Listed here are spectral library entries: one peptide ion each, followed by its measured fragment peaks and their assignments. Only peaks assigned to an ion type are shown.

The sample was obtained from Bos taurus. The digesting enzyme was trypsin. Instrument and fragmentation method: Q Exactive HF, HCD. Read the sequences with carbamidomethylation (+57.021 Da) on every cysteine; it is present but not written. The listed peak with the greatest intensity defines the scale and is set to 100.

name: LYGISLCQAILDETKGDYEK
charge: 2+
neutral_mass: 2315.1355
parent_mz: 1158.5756
msms:
  136.076: 13  # imm. Y
  147.113: 11  # y(1)
  249.160: 38  # a(2)
  258.145: 20  # y(2)-H2O
  276.156: 8  # y(2)
  277.155: 36  # b(2)
  289.097: 12  # int. CQ
  334.176: 91  # b(3)
  360.134: 10  # int. CQA
  419.265: 27  # a(4)
  421.207: 13  # y(3)-H2O
  439.219: 20  # y(3)
  447.260: 9  # b(4)
  473.215: 12  # int. LCQA
  506.297: 10  # a(5)
  516.280: 27  # b(5)-H2O
  534.292: 17  # b(5)
  611.264: 38  # y(5)
  647.377: 9  # b(6)
  739.360: 25  # y(6)
  835.394: 9  # y(14)^2
  840.408: 34  # y(7)
  935.452: 22  # b(8)
  951.445: 9  # y(8)-H2O
  969.450: 41  # y(8)
  1006.498: 18  # b(9)
  1020.503: 19  # y(18)^2
  1084.476: 59  # y(9)
  1102.034: 9  # y(19)^2
  1119.582: 10  # b(10)
  1150.064: 8  # precursor-NH3^2
  1179.551: 10  # y(10)-H2O
  1197.563: 100  # y(10)
  1310.644: 63  # y(11)
  1381.681: 68  # y(12)
  1491.725: 8  # y(13)-H2O
  1492.721: 23  # y(13)-NH3
  1509.741: 33  # y(13)
  1652.740: 12  # y(14)-NH3
  1669.774: 74  # y(14)
  1782.865: 27  # y(15)
  1869.904: 56  # y(16)
  1877.941: 8  # b(17)
  2039.985: 9  # y(18)
Chance of being right: 0.99

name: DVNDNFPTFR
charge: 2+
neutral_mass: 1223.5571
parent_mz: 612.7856
msms:
  120.081: 22  # imm. F
  158.092: 6  # y(1)-NH3
  171.112: 5  # int. PT-CO
  175.119: 26  # y(1)
  187.108: 100  # a(2)
  199.109: 7  # int. PT
  202.083: 7  # int. ND-CO
  215.102: 14  # b(2)
  230.077: 15  # int. ND
  322.186: 6  # y(2)
  344.120: 6  # int. NDN
  423.233: 9  # y(3)
  503.262: 9  # y(4)-NH3
  520.287: 74  # y(4)
  667.353: 23  # y(5)
  764.372: 12  # y(6)-NH3
  781.397: 33  # y(6)
  896.429: 28  # y(7)
  993.435: 12  # y(8)-NH3
  1010.465: 42  # y(8)
Chance of being right: 0.99